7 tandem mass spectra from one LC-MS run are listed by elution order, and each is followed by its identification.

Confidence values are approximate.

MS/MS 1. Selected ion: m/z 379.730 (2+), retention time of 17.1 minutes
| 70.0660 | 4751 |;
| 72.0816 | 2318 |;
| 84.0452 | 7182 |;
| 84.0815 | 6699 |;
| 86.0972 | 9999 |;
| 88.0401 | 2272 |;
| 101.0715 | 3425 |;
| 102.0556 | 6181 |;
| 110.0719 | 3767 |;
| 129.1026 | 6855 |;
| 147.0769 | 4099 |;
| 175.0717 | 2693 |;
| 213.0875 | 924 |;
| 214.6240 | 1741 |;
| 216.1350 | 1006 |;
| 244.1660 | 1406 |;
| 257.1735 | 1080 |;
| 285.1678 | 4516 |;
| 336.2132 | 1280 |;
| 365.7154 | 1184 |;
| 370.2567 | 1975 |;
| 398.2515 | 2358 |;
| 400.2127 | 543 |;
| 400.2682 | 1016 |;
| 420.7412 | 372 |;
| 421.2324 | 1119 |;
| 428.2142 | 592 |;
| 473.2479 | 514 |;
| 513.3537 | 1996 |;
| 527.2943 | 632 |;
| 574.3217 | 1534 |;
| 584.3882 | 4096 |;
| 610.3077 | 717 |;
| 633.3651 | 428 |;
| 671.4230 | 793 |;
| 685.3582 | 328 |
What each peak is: 86.0972: imm(L/I); 129.1026: y(1)-H2O+; 84.0815: imm(K-NH3); 70.0660: imm(P); 147.0769: a(2)+; 584.3882: y(5)+; 175.0717: b(2)+; 513.3537: y(4)+; 244.1660: y(2)+; 336.2132: y(6)++; 400.2682: y(3)+; 671.4230: y(6)+
Rank 1: SSALRPK
Match confidence: very strong, 99%

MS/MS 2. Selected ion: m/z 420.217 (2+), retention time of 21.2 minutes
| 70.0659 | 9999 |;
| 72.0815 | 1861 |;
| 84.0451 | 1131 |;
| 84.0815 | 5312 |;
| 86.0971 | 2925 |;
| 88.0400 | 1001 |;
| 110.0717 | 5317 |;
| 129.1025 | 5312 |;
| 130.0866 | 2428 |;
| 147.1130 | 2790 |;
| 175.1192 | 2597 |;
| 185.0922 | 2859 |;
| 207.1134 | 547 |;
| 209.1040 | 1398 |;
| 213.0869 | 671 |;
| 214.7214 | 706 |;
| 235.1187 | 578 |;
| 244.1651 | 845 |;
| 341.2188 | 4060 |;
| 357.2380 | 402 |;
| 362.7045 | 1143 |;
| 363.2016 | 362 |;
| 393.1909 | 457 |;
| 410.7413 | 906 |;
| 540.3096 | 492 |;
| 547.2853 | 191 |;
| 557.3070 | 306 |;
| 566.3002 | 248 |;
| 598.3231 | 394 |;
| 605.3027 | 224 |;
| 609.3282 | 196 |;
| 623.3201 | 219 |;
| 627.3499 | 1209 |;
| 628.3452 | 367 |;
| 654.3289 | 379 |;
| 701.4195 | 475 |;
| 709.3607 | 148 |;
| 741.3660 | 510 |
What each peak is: 70.0659: imm(P); 84.0815: imm(K-NH3); 129.1025: y(1)-H2O+; 341.2188: y(3)+; 185.0922: a(2)+; 147.1130: y(1)+; 130.0866: y(1)-NH3+; 627.3499: y(6)+; 362.7045: y(7)++; 84.0451: imm(Q-NH3); 88.0400: a(1)+; 244.1651: y(2)+; 213.0869: b(2)+; 540.3096: y(5)+; 609.3282: y(6)-H2O+
Rank 1: DPSAQPPK
Match confidence: very strong, 99%

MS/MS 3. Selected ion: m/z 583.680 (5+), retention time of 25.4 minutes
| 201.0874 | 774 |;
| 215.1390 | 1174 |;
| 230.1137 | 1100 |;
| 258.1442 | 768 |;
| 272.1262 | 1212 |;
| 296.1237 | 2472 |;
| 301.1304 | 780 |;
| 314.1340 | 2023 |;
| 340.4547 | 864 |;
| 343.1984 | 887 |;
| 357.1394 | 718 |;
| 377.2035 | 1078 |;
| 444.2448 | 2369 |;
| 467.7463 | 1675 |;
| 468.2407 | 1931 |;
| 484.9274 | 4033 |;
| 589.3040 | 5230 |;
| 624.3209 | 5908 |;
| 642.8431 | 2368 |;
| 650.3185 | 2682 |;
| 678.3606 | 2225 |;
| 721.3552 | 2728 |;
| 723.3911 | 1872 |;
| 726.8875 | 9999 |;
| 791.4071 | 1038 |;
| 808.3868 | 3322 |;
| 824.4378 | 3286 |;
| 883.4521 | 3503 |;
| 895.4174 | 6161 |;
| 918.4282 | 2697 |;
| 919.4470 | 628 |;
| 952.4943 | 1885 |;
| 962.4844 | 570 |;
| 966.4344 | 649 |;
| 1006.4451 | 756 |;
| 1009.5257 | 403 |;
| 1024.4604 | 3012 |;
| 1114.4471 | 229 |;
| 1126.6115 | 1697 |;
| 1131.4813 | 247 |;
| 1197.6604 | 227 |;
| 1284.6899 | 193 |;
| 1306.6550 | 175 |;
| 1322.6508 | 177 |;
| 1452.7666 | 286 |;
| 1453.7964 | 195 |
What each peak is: 726.8875: y(14)++; 589.3040: y(17)+++; 484.9274: y(14)+++; 883.4521: y(17)++; 296.1237: int PSE-H2O; 444.2448: y(4)+; 642.8431: y(12)++; 678.3606: y(13)++; 314.1340: int PSE; 1126.6115: y(10)+; 230.1137: int ASA; 791.4071: y(15)++; 258.1442: y(5)++; 962.4844: y(19)++; 1452.7666: y(14)+
Rank 1: SSQGNSSNTQSAPSEPASAPKEKEAPAEK
Match confidence: strong, 90%
Looks chimeric with: AAESSAMAATEK (2+), giving 272.1262: b(3)+; 377.2035: y(3)+; 650.3185: y(6)+; 721.3552: y(7)+; 808.3868: y(8)+; 895.4174: y(9)+; 1024.4604: y(10)+

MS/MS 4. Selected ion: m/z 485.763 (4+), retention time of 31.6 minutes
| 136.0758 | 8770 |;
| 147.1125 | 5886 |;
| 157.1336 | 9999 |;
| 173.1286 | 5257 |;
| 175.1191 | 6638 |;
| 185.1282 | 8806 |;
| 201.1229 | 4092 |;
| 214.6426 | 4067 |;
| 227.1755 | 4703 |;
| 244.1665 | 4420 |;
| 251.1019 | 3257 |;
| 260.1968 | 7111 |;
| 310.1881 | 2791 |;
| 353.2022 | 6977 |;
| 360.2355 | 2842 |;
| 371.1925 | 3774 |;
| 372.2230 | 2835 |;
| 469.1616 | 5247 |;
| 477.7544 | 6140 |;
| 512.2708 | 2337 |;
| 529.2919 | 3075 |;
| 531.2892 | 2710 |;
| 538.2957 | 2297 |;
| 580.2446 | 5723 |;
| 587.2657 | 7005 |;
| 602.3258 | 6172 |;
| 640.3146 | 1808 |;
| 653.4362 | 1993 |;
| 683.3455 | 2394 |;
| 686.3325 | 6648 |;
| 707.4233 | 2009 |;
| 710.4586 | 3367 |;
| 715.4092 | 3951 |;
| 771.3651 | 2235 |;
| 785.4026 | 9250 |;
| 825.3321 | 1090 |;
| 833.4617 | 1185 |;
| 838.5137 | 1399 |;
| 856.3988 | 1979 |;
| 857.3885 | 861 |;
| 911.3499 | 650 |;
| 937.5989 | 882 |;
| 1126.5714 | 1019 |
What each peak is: 147.1125: y(1)+; 580.2446: b(6)+; 244.1665: y(2)+; 710.4586: y(7)+; 653.4362: y(6)+; 838.5137: y(8)+; 937.5989: y(9)+
Rank 1: AGHGQEPPSAAVQGPLAKPK
Match confidence: strong, 90%

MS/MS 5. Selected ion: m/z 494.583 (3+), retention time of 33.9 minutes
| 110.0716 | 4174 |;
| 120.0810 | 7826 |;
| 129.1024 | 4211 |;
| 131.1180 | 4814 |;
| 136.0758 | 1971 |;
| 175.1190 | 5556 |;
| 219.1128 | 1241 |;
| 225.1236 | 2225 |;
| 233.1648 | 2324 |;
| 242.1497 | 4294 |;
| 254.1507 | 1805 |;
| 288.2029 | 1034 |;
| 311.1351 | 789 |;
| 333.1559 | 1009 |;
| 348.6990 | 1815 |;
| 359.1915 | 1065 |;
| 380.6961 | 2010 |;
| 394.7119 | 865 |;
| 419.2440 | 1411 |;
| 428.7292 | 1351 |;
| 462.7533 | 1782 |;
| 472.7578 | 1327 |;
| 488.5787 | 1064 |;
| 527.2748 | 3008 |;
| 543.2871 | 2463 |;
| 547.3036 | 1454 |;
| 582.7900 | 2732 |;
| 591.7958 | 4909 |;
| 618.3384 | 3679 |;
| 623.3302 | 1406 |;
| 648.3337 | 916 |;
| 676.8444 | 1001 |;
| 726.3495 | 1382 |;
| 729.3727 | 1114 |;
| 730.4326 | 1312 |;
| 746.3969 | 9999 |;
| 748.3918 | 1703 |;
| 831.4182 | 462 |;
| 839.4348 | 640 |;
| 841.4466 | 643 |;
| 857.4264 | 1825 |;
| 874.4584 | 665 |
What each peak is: 175.1190: y(1)+; 591.7958: y(9)++; 110.0716: imm(H); 527.2748: y(8)++; 582.7900: y(9)-H2O++; 348.6990: y(5)++; 462.7533: y(7)++; 488.5787: parent-H2O+++; 676.8444: y(11)++; 648.3337: y(10)++
Rank 1: EGIEEIDRHVER
Match confidence: very strong, 99%

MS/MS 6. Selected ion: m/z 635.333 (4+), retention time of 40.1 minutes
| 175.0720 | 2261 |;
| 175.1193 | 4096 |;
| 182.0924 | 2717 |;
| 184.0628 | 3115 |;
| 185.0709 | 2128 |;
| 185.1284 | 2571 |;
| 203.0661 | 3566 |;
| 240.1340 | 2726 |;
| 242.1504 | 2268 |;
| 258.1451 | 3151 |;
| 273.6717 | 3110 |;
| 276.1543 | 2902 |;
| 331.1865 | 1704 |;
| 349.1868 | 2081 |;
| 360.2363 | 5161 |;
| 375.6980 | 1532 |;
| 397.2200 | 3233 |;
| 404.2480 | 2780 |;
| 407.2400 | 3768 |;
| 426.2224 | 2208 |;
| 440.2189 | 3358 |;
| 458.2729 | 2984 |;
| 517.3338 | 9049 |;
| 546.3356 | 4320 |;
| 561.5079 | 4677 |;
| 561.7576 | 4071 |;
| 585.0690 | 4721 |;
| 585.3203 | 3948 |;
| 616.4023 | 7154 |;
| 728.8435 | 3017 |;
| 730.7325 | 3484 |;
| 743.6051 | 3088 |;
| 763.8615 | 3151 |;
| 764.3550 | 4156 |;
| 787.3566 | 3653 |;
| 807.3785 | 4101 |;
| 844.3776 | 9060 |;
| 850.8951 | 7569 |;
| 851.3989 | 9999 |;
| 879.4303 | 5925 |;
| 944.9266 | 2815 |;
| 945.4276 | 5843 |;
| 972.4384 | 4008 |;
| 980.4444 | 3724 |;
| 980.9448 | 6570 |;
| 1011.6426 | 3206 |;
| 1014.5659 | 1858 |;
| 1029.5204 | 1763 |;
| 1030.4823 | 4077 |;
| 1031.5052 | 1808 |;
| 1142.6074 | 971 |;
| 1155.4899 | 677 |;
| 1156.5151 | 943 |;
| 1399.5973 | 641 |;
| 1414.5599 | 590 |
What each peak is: 517.3338: y(4)+; 616.4023: y(5)+; 764.3550: b(12)++; 203.0661: b(2)+; 258.1451: y(2)-H2O+; 276.1543: y(2)+; 404.2480: y(3)+; 175.0720: a(2)+; 1156.5151: b(9)+; 1399.5973: b(11)+
Rank 1: SDFKEYEKEQDKPANLVLKEK
Match confidence: strong, 90%

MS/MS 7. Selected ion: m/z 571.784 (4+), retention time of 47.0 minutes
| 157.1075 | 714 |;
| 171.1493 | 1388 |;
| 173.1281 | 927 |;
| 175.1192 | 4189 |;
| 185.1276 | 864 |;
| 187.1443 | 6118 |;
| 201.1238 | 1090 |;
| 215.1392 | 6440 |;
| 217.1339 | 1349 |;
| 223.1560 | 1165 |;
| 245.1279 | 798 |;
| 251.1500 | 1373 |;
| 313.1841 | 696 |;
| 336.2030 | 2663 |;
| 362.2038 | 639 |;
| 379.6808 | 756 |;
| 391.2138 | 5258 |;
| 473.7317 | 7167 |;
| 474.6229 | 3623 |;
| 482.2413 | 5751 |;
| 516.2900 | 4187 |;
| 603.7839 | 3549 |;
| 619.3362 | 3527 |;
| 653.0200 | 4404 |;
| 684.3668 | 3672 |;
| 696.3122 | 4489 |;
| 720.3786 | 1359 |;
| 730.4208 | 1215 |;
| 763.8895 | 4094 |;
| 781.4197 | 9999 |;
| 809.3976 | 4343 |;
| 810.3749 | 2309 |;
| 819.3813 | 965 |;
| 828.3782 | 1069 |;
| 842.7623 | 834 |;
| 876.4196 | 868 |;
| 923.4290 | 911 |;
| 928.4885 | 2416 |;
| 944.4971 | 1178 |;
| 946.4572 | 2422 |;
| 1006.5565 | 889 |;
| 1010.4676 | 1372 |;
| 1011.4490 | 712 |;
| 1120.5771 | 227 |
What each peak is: 175.1192: y(1)+; 516.2900: y(4)+; 763.8895: y(12)++; 720.3786: y(11)++; 730.4208: y(6)+; 828.3782: b(13)++; 819.3813: b(13)-H2O++; 876.4196: b(14)-NH3++; 379.6808: b(6)++; 157.1075: y(1)-H2O+; 1120.5771: y(9)+
Rank 1: RTESFHSYRDFQTLNLNR
Match confidence: strong, 90%
Looks chimeric with: TLFPPQPQSK (2+), giving 215.1392: b(2)+; 362.2038: y(3)+; 684.3668: y(6)+; 781.4197: b(7)+; 928.4885: y(8)+

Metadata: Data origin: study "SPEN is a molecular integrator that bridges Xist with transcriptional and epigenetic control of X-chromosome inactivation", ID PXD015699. Organism: Mus musculus. Sample conditions: material: nuclear extract; extract: GFP-trap immunoprecipitate. Enzymatic digestion was performed using trypsin. Which instrument and fragmentation? Q Exactive HF-X and HCD.